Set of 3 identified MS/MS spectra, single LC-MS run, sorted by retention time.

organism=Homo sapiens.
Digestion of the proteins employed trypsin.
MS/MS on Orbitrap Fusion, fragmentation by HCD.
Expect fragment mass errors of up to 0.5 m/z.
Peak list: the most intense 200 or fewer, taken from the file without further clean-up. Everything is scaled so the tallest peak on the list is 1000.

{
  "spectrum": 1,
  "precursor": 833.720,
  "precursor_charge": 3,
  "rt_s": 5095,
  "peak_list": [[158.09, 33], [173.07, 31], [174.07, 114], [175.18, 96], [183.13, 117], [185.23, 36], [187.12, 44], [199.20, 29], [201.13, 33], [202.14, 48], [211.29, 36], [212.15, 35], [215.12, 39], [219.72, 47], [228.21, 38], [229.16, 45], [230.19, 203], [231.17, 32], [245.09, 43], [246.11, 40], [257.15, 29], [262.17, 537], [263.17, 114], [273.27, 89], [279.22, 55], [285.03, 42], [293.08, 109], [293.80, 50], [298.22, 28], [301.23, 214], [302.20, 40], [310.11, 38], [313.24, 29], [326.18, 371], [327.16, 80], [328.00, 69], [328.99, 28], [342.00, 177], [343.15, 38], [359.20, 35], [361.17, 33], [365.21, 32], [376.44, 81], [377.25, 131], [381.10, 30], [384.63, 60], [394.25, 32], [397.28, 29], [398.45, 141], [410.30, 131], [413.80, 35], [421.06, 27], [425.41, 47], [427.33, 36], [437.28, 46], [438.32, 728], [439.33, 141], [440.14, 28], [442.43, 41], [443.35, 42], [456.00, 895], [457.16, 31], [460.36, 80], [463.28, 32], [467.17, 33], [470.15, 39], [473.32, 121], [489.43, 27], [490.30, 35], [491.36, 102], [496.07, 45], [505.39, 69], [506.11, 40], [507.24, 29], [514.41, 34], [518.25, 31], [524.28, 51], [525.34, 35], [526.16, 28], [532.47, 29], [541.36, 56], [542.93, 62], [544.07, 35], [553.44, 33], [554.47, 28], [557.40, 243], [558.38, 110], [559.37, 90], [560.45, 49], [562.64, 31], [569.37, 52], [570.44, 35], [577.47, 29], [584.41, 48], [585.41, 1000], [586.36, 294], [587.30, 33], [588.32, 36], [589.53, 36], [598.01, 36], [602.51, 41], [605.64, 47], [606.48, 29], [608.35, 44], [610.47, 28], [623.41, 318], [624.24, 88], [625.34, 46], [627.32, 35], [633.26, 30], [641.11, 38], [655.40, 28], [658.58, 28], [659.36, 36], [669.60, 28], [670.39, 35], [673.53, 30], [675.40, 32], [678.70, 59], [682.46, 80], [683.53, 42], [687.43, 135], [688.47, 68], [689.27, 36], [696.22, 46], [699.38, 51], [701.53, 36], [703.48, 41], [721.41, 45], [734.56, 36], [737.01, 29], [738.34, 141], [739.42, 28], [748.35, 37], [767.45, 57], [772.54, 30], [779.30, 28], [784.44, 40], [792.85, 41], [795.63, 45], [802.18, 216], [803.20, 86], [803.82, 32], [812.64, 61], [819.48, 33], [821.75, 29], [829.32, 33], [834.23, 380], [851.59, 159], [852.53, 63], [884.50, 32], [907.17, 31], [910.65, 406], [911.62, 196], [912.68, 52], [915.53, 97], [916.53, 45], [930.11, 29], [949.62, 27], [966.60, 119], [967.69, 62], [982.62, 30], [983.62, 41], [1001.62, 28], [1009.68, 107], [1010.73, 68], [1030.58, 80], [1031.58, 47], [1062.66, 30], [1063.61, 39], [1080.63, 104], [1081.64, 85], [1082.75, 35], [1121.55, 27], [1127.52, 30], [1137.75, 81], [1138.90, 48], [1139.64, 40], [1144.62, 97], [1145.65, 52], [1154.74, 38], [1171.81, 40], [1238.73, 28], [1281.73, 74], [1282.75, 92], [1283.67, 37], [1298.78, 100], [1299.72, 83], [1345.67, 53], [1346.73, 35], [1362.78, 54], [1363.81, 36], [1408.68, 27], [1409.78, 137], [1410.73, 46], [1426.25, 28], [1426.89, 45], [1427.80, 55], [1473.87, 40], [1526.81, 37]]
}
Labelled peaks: 175.18 (y1 +R), 262.17 (y2 +S), 377.25 (y3 +D), 524.28 (y4 +M(ox)), 687.43 (y5 +Y), 915.53 (y7 +LD), 1030.58 (y8 +D), 1144.62 (y9 +N), 301.23 (b1 +(tmt)-A), 438.32 (b2 +H), 585.41 (b3 +F), 682.46 (b4 +P), 342.00 (b4²⁺), 398.45 (b5²⁺ +L), 910.65 (b6 +D), 456.00 (b6²⁺), 1009.68 (b7 +V), 1137.75 (b8 +Q), 273.27 (a1), 410.30 (a2), 557.40 (a3), 439.33 (b2 iso1), 586.36 (b3 iso1), 683.53 (b4 iso1), 688.47 (y5 iso1), 911.62 (b6 iso1), 916.53 (y7 iso1), 1010.73 (b7 iso1), 1138.90 (b8 iso1), 1145.65 (y9 iso1)
Best candidate: (tmt)-AHFPLDVQW(diox)NDLDYM(ox)DSR [0.90]
Bond coverage: 16 of 17

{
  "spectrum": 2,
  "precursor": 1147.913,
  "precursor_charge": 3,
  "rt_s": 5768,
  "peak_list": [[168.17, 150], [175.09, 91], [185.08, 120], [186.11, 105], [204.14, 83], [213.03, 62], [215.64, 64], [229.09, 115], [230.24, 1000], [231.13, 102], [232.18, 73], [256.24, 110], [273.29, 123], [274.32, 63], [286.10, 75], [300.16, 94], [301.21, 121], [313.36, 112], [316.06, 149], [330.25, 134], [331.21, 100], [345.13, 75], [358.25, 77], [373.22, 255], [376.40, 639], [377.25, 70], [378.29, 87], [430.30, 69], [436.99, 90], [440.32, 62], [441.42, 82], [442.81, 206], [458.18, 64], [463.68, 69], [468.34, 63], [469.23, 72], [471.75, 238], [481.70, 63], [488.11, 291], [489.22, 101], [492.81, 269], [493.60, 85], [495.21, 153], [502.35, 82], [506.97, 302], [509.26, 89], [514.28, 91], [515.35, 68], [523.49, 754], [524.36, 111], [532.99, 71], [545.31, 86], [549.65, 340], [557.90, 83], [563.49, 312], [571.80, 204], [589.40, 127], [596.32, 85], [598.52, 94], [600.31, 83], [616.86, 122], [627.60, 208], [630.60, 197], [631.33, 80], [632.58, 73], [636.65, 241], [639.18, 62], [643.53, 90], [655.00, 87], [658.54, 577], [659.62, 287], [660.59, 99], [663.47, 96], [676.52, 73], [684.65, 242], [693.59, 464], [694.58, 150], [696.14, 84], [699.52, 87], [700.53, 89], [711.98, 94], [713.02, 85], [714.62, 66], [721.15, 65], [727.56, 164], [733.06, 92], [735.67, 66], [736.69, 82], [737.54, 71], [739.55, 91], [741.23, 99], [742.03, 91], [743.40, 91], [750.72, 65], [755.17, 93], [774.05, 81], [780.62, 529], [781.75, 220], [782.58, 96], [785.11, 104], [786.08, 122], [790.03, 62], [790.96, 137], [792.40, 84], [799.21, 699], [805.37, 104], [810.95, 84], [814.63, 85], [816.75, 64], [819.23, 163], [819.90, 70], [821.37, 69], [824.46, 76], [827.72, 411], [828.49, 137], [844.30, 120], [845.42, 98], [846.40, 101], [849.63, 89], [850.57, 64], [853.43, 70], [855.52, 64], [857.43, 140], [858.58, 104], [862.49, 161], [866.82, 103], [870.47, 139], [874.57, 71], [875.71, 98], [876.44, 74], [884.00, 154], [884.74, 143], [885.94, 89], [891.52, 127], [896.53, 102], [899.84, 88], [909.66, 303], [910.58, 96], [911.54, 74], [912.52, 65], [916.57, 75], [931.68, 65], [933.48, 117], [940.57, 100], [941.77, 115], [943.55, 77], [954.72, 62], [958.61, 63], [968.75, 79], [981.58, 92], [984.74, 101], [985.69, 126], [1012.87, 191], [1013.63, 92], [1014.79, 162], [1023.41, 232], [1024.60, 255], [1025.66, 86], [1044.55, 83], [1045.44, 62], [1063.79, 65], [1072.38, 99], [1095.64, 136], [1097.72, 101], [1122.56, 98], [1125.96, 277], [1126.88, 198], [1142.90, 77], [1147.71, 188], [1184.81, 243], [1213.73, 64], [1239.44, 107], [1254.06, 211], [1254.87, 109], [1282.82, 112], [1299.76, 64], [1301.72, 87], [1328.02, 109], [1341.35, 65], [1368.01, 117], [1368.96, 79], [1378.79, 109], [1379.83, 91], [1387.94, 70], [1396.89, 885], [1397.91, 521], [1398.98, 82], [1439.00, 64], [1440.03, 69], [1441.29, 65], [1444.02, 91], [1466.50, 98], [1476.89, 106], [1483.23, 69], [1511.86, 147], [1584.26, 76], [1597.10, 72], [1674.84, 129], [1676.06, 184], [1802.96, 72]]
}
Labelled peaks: 376.40 (y1 +K(tmt)), 523.49 (y2 +F), 636.65 (y3 +L), 693.59 (y4 +G), 780.62 (y5 +S), 909.66 (y6 +E), 1024.60 (y7 +D), 1184.81 (y8 +C(cam)), 1299.76 (y9 +D), 1396.89 (y10 +P), 1511.86 (y11 +D), 1674.84 (y12 +Y), 301.21 (b1 +(tmt)-A), 658.54 (b2 +K(tmt)), 884.74 (b4 +PE), 941.77 (b5 +G), 1012.87 (b6 +A), 506.97 (b6²⁺), 1125.96 (b7 +L), 563.49 (b7²⁺), 627.60 (b8²⁺ +Q), 1368.01 (b9 +N), 684.65 (b9²⁺), 1597.10 (b11 +ND), 799.21 (b11²⁺), 827.72 (b12²⁺ +G), 1023.41 (b15²⁺ +LYD), 676.52 (y4-NH3), 1378.79 (y10-H2O), 273.29 (a1), 630.60 (a2), 727.56 (a3), 377.25 (y1 iso1), 524.36 (y2 iso1), 659.62 (b2 iso1), 694.58 (y4 iso1), 781.75 (y5 iso1), 910.58 (y6 iso1), 1025.66 (y7 iso1), 1126.88 (b7 iso1), 1368.96 (b9 iso1), 1379.83 (y10-H2O iso1), 1397.91 (y10 iso1)
Best candidate: (tmt)-AK(tmt)PEGALQNNDGLYDPDC(cam)DESGLFK(tmt) selected as M+1 [0.90]
Bond coverage: 22 of 24

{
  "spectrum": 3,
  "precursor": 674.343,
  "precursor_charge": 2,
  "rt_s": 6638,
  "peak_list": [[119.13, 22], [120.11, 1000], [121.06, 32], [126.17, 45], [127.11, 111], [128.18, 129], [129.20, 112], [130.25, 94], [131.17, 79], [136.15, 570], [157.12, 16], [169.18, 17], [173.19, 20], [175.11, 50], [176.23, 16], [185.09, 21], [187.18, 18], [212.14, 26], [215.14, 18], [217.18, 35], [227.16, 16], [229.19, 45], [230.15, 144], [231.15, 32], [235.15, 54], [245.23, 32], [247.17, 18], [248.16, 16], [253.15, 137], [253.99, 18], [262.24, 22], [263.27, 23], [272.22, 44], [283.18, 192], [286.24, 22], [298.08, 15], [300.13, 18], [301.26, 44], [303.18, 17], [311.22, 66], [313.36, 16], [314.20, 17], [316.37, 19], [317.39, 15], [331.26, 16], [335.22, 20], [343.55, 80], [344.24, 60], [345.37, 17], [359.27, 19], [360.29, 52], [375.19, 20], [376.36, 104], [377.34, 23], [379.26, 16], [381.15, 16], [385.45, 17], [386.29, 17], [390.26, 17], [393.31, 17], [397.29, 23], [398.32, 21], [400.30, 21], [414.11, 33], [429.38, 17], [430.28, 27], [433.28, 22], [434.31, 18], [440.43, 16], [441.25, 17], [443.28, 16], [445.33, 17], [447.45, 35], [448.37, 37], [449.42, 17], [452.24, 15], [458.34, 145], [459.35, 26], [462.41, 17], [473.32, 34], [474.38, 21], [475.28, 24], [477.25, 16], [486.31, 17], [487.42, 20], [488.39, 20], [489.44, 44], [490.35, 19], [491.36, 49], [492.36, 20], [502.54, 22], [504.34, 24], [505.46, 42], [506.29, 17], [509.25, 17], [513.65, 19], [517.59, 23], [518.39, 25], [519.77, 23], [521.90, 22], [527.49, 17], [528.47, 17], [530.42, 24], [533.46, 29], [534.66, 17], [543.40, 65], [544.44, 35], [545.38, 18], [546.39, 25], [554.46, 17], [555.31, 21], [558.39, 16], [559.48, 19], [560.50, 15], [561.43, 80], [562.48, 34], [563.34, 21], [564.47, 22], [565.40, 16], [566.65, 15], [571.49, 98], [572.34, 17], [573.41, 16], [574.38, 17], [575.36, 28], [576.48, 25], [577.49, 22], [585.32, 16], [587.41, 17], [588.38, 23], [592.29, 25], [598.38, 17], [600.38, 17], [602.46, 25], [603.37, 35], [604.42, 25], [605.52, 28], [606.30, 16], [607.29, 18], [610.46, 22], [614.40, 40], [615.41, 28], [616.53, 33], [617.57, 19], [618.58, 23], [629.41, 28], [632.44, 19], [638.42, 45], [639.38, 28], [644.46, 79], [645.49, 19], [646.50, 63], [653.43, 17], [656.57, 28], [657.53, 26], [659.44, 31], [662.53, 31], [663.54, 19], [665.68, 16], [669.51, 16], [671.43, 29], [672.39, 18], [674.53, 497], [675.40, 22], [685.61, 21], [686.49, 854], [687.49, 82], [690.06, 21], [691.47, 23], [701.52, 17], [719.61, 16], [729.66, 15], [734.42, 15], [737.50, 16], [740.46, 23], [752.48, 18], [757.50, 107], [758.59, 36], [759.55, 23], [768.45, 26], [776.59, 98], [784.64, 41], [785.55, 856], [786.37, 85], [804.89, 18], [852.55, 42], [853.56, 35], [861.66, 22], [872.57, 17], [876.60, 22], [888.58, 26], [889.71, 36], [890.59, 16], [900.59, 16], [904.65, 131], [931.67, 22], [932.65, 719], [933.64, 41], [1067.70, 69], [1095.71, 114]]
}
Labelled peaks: 253.15 (y2 +FS), 344.24 (b1 +(tmt)-N), 458.34 (b2 +N), 571.49 (b3 +I), 686.49 (b4 +D), 785.55 (b5 +V), 932.65 (b6 +F), 1095.71 (b7 +Y), 543.40 (a3), 757.50 (a5), 904.65 (a6), 120.11 (F immonium), 136.15 (Y immonium), 459.35 (b2 iso1), 572.34 (b3 iso1), 687.49 (b4 iso1), 786.37 (b5 iso1), 933.64 (b6 iso1)
Best candidate: (tmt)-NNIDVFYFS [0.99]
Bond coverage: 7 of 8